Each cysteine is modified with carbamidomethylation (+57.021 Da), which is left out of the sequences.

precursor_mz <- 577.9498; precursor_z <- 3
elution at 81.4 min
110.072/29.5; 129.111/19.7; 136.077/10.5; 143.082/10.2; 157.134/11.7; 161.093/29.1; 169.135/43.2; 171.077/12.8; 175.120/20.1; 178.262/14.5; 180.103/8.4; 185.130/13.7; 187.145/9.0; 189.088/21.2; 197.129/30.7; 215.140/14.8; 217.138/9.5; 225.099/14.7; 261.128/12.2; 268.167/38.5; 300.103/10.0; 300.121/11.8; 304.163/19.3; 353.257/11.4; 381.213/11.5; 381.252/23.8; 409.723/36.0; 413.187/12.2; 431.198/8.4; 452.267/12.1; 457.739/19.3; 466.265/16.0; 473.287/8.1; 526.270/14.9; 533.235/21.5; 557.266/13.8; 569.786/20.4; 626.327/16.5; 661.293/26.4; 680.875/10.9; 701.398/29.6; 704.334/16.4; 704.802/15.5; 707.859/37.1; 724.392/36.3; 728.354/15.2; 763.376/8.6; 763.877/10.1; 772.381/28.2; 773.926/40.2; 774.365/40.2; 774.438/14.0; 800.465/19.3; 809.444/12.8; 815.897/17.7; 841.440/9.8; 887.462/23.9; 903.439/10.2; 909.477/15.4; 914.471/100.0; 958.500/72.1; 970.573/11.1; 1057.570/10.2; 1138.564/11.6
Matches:
1. TSEYLSHPIFHMNR - 99%
Precursor error: +4.4 ppm; Matched intensity: 34%; Source protein: Glycine dehydrogenase (decarboxylating) (gcvP, Q2K813); Position in protein: 466-479; Neutral mass: 1730.828 Da; Stretches of unproven order: P8-I9, H11-N13
Assignments: 110.072 [imm. H], 136.077 [imm. Y], 161.093 [a2], 171.077 [b2-H2O], 175.120 [y1], 189.088 [b2], 300.121 [b3-H2O], 457.739 [y7(2+)], 526.270 [y8(2+)], 557.266 [y4], 569.786 [y9(2+)], 626.327 [y10(2+)], 704.334 [y5], 707.859 [y11(2+)], 763.376 [y12-H2O(2+)], 763.877 [y12-H2O(2+) M+1], 772.381 [y12(2+)], 815.897 [y13(2+)], 914.471 [y7], 1138.564 [y9]

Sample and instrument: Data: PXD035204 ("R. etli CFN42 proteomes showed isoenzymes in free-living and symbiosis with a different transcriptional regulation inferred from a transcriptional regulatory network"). The sample was obtained from Rhizobium etli CFN 42. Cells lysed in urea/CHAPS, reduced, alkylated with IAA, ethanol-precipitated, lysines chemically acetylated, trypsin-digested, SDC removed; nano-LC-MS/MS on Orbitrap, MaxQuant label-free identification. Sample conditions: strain: CFN42; material: bacteroids from root nodules; setting: symbiosis with Phaseolus vulgaris; time: 18 days post-inoculation. The peptides come from proteins digested with trypsin. MS instrument: LTQ | fragmentation: HCD.